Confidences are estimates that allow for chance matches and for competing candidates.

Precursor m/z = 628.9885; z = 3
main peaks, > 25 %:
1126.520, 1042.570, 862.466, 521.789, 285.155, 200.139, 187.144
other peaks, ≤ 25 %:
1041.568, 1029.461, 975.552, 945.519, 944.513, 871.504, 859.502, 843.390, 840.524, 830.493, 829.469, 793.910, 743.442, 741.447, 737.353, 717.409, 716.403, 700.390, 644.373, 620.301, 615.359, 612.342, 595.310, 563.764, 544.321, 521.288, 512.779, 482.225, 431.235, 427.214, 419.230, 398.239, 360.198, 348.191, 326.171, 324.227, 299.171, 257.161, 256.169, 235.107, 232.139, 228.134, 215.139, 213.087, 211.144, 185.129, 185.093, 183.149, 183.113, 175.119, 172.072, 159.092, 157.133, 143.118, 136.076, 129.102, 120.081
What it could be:
- NIALAYLPWSHC[Carbamidomethyl]QVGR: 0.99
PTMs: carbamidomethylation on C12 | Elemental formula: C85H129N25O22S | Calculated monoisotopic mass: 1883.9465 Da | Precursor error: -1.5 ppm | Intensity explained: 34% | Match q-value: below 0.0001 | Neutral mass: 1883.944 Da | Order not fixed by the main ion series: N1-I2, A5-Y6, S10-V14
Fragment matches:
136.076,immonium Y
159.092,immonium W
175.119,y1
200.139,a2
228.134,b2
232.139,y2
285.155,internal QVG
299.171,b3
348.191,internal LAY
419.230,internal ALAY
563.764,y9++
620.301,y10++
737.353,y12++
843.390,y7
1029.461,y8
1042.570,b9
1126.520,y9
Probably mixed in: TLPDLTALAQGR, charge 2, m/z 628.35; its peaks: b2 215.139, y3 360.198, y4 431.235, y5 544.321, y6 615.359, y7 716.403, y9 944.513, y10 1041.568

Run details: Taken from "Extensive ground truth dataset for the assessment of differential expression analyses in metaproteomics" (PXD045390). FASP (pure cultures, matrix 1) or S-Trap (matrices 2, 3) lysis and tryptic digestion, C18 desalting; peptides mixed at defined ratios; 1 µg on 75 cm C18 nanoLC, 140 min gradient, Orbitrap Exploris 480 DDA top15. Protease used: trypsin. Acquisition: HCD on Orbitrap Exploris 480.